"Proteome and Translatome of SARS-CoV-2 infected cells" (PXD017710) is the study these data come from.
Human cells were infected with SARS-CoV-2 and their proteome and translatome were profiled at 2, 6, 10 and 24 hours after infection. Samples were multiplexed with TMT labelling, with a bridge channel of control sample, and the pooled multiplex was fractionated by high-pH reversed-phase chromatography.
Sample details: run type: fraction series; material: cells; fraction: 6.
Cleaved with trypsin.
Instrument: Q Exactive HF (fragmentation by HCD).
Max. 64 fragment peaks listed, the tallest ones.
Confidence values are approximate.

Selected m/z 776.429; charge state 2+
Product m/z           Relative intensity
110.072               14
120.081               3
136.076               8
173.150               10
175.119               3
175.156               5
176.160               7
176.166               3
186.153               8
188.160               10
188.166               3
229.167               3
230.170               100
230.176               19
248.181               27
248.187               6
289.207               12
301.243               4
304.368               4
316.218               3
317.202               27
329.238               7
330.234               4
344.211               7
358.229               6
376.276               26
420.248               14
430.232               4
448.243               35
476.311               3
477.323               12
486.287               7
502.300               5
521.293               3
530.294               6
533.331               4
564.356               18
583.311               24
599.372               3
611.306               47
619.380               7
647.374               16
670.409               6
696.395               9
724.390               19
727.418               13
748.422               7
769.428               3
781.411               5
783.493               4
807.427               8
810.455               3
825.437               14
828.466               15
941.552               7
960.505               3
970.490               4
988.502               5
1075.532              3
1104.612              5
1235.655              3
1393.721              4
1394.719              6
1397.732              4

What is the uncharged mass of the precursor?
The expression (m/z − 1.00728) × 2 evaluates to 1550.843 Da.

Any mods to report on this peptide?
Yes. Mods: a TMT 6/10/11-plex tag on the N-terminus and a TMT 6/10/11-plex tag on K9.

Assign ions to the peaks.
376.276 -> y1 +K(+229.16); 477.323 -> y2 +T; 564.356 -> y3 +S; 727.418 -> y4 +Y; 828.466 -> y5 +T; 941.552 -> y6 +I; 1104.612 -> y7 +Y; 1235.655 -> y8 +M; 317.202 -> b1 +(+229.16)-S; 448.243 -> b2 +M; 611.306 -> b3 +Y; 724.390 -> b4 +I; 825.437 -> b5 +T; 988.502 -> b6 +Y; 1075.532 -> b7 +S; 810.455 -> y5-18; 430.232 -> b2-18; 807.427 -> b5-18; 970.490 -> b6-18; 289.207 -> a1; 420.248 -> a2; 583.311 -> a3; 696.395 -> a4; 960.505 -> a6; 136.076 -> imm. Y; 230.170 -> whole tag

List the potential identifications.
(+229.16)-SMYITYSTK(+229.16)
Posterior probability: 99%